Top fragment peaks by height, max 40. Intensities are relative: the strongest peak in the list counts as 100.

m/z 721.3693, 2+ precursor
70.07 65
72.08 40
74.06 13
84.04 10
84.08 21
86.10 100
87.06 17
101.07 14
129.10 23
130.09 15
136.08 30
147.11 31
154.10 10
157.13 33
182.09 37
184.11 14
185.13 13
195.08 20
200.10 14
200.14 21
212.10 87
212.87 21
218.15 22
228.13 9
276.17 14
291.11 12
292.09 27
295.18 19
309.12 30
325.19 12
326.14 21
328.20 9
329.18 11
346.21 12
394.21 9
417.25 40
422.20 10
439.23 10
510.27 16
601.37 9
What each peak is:
70.07	Imm-P
74.06	Imm-T
84.04	Imm-Q-NH3
84.08	Imm-K-NH3
86.10	Imm-L/I
87.06	a_1
101.07	Imm-Q
129.10	y_1-H2O
130.09	y_1-NH3
147.11	y_1
157.13	internal AI-CO
184.11	a_2
185.13	internal AI
195.08	b_2-NH3
200.10	internal AQ
200.14	y_2-H2O
212.10	b_2
218.15	y_2
228.13	internal NL
309.12	b_3-NH3
325.19	internal PNL
326.14	b_3
328.20	y_3-H2O
329.18	y_3-NH3
346.21	y_3
417.25	y_4
422.20	b_4-NH3
439.23	b_4
601.37	y_6
Leading candidate: NPNLTDADAIAQAK
Probability correct: 0.99
Mods: none
Calculated mass: 1440.7209 Da
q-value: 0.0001
Stretches of unproven order: N1-P2, T5-D8, A9-I10

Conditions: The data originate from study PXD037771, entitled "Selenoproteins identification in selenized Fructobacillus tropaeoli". Sample: Fructobacillus tropaeoli. Recorded for this sample: strain: CRL 2034; material: cell-free extract; medium: MRSf; time: 24 h growth; extract: size-exclusion chromatography selenium peak fraction, trypsin digest. Digestion of the proteins employed trypsin. Instrument: Q Exactive HF, HCD.